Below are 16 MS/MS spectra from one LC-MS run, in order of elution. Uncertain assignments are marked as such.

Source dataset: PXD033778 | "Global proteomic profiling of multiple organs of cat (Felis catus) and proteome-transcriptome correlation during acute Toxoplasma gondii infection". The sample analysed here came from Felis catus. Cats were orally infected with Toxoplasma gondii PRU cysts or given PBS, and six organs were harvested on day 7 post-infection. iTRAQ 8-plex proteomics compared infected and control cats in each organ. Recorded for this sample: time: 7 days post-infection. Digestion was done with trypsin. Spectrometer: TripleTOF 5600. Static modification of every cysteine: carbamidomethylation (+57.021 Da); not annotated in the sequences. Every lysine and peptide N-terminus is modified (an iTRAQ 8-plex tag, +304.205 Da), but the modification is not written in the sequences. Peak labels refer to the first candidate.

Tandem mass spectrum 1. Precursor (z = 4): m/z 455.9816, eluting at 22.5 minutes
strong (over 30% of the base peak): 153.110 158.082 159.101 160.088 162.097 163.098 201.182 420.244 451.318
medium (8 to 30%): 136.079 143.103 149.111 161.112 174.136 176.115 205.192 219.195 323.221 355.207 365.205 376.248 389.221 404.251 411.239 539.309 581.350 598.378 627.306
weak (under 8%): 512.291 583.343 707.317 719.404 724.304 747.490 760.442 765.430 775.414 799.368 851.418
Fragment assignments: nothing assigned
Match: none found

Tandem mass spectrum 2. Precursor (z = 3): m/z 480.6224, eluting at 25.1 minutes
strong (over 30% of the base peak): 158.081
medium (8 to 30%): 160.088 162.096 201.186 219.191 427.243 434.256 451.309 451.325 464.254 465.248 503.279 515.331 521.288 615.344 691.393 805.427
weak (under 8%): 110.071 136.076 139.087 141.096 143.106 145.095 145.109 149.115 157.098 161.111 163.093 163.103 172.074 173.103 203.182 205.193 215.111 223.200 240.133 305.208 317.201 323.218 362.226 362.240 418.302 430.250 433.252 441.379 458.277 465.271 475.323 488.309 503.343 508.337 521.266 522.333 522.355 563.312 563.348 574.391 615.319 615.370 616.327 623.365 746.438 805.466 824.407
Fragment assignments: 434.256 -> b1; 503.279 -> b2-18; 521.288 -> b2; 522.355 -> y2; 691.393 -> b4
Match: ESIGNLAK
Certainty: fairly confident

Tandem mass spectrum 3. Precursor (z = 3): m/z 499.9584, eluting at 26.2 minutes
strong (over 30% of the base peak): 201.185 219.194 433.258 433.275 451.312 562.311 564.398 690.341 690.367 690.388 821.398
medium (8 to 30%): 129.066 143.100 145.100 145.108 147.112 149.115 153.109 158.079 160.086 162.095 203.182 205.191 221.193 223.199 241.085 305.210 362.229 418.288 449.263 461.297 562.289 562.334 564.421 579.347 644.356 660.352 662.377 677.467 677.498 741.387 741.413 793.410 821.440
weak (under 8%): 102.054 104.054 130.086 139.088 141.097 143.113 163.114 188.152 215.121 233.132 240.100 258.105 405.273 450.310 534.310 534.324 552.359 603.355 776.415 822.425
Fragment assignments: 102.054 -> imm. E; 104.054 -> imm. M; 305.210 -> whole tag; 405.273 -> a1; 433.275 -> b1; 451.312 -> y1; 534.324 -> a2; 562.311 -> b2; 564.398 -> y2; 662.377 -> a3; 677.498 -> y3; 690.367 -> b3; 793.410 -> a4; 821.398 -> b4
Match: QEQMLIK
Certainty: leaning

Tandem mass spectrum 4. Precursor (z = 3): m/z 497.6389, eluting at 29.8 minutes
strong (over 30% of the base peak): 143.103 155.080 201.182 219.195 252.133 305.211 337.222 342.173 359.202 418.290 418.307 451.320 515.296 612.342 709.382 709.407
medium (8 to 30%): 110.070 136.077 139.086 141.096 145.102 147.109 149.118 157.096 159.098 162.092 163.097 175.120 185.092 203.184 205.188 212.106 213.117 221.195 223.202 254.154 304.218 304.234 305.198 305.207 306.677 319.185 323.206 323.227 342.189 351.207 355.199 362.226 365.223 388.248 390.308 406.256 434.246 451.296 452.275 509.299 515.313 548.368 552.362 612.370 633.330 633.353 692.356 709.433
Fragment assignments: 175.120 -> y1; 252.133 -> internal-PPG; 305.211 -> whole tag; 306.677 -> y6^2; 342.173 -> y3-17; 355.199 -> y7^2; 359.202 -> y3; 390.308 -> a1; 418.290 -> b1; 515.296 -> y5; 612.342 -> y6; 709.407 -> y7
Match: IPPGIPPGVPSR
Certainty: tentative

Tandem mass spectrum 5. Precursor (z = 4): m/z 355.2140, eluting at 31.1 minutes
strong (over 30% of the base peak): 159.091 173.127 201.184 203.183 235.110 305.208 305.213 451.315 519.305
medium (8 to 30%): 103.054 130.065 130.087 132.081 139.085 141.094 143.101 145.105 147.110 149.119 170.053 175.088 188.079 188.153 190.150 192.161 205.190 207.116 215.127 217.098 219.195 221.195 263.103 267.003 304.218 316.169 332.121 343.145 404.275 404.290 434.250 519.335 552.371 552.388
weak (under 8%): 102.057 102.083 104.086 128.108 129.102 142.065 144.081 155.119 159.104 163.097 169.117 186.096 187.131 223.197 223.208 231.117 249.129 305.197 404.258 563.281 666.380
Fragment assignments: 305.213 -> whole tag; 404.275 -> b1; 451.315 -> y1; 519.305 -> b2; 552.371 -> y2; 666.380 -> b3
Match: VDFSITK
Certainty: leaning

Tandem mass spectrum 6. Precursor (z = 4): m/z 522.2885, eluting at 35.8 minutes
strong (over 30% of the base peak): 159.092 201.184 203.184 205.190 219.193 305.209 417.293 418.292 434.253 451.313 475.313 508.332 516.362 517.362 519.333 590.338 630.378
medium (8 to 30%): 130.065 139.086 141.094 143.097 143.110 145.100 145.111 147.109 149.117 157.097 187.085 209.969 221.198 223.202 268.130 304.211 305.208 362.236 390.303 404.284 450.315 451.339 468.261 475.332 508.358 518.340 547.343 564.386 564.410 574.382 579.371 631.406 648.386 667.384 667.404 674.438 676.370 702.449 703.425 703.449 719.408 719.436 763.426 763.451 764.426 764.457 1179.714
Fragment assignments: nothing assigned
Match: unknown

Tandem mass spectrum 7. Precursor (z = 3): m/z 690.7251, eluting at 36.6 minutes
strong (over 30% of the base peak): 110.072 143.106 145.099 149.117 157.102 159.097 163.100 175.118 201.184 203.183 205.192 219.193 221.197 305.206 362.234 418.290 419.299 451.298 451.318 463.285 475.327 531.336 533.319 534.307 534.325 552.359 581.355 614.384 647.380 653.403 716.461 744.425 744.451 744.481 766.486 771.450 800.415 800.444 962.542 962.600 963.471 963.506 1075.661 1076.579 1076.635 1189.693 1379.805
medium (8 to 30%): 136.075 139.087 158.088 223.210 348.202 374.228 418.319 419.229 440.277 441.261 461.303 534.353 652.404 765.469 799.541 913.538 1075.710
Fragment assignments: nothing assigned
Match: no reliable match

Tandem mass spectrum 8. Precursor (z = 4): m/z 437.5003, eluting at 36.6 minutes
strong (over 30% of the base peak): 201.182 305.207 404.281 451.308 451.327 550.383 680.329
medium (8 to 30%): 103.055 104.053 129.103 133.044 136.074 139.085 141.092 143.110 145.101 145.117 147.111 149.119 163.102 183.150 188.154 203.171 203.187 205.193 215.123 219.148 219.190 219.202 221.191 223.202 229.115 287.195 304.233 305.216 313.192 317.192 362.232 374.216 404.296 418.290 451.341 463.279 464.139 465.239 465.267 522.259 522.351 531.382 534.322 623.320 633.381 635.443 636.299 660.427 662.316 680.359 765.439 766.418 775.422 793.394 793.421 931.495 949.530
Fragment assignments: nothing assigned
Match: no reliable match

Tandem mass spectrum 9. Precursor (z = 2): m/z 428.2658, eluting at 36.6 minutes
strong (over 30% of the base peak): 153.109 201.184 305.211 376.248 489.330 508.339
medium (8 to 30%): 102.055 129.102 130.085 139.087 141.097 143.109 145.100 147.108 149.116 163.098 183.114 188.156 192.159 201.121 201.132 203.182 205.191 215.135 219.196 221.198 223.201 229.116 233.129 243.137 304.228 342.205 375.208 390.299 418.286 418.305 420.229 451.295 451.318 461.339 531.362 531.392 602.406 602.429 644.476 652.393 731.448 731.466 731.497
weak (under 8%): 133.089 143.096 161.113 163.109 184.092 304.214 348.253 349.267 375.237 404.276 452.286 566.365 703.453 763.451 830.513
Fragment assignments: nothing assigned
Match: none found

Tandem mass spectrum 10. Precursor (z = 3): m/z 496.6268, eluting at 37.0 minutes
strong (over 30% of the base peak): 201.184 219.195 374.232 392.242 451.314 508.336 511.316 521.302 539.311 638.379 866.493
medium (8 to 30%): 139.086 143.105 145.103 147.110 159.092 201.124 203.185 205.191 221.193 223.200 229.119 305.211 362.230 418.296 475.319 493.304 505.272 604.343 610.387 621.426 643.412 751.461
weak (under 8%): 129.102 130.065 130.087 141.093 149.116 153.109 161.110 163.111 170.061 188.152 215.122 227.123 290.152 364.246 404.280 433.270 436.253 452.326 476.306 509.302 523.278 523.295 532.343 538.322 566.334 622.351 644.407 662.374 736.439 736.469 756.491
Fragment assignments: nothing assigned
Match: no reliable match

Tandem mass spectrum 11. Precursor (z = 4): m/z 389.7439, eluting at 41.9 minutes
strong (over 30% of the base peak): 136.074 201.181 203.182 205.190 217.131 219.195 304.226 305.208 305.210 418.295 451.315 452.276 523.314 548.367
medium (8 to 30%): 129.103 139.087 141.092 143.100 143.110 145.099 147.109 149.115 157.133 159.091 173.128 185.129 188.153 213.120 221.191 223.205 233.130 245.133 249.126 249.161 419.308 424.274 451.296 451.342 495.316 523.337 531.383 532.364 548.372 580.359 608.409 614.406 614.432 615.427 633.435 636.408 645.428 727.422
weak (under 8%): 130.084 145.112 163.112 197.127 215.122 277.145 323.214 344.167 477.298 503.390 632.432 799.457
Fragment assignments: 136.074 -> imm. Y; 305.210 -> whole tag; 418.295 -> b1; 451.315 -> y1; 548.372 -> y2; 645.428 -> b3
Match: LQVYISPK
Certainty: doubtful
Alternatives: LLTVPFEK with an M+1 precursor, doubtful
More than one sequence is compatible with the scan.

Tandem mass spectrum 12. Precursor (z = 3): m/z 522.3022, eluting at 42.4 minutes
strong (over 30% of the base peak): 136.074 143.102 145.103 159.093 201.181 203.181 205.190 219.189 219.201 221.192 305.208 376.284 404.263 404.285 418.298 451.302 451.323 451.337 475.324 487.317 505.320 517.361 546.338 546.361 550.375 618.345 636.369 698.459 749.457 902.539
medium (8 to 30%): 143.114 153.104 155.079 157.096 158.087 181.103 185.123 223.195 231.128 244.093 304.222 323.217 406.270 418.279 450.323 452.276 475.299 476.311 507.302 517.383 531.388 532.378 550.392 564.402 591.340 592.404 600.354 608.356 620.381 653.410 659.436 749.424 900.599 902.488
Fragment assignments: 136.074 -> imm. Y; 418.298 -> b1; 451.323 -> y1; 487.317 -> b2-18; 505.320 -> b2; 636.369 -> b3; 749.457 -> b4
Match: ISMLYMAK
Certainty: tentative

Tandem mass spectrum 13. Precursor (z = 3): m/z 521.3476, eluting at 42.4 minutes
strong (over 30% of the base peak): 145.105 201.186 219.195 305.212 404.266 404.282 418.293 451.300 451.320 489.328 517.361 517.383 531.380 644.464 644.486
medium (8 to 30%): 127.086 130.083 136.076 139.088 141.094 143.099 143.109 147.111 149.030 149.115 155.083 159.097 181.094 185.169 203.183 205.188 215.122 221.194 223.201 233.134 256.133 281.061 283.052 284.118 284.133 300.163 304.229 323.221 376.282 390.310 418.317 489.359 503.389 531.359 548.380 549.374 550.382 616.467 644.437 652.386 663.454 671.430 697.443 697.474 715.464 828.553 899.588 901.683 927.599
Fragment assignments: 305.212 -> whole tag; 376.282 -> a1; 404.282 -> b1; 451.320 -> y1; 517.361 -> b2; 550.382 -> y2; 697.443 -> b4-18; 715.464 -> b4; 828.553 -> b5; 899.588 -> b6
Match: VIPTLALVK
Certainty: fairly confident

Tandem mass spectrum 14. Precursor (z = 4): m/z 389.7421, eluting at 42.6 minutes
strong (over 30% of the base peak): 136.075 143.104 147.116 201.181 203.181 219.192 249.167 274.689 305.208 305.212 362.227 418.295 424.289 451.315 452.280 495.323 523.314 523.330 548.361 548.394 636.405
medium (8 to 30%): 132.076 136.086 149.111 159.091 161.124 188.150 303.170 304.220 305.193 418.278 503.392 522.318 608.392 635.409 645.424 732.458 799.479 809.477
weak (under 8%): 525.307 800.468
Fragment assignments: 136.075 -> imm. Y; 274.689 -> y2^2; 305.212 -> whole tag; 418.295 -> b1; 451.315 -> y1; 548.361 -> y2; 635.409 -> y3; 645.424 -> b3
Match: LQVYISPK
Certainty: tentative

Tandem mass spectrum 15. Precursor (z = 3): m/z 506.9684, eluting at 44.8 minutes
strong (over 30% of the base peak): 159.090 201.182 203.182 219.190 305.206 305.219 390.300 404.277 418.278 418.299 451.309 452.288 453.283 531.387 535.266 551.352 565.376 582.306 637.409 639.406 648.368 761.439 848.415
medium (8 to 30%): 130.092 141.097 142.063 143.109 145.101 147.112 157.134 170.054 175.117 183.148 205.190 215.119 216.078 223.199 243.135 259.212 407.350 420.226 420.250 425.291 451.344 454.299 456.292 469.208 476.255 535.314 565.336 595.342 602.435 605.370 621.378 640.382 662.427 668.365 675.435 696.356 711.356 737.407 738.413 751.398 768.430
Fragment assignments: nothing assigned
Match: none found

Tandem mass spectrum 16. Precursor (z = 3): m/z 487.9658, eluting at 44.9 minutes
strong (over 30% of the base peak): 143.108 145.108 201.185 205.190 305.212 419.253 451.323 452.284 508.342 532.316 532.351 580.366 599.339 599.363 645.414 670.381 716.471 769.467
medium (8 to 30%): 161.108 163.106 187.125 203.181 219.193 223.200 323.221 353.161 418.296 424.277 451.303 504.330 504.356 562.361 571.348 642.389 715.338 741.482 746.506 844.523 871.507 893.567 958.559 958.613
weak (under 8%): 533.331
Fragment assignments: 451.323 -> y1; 452.284 -> b1; 562.361 -> y2-18; 571.348 -> a2; 580.366 -> y2; 599.339 -> b2; 642.389 -> a3; 670.381 -> b3; 769.467 -> b4
Match: FFAVIEK
Certainty: fairly confident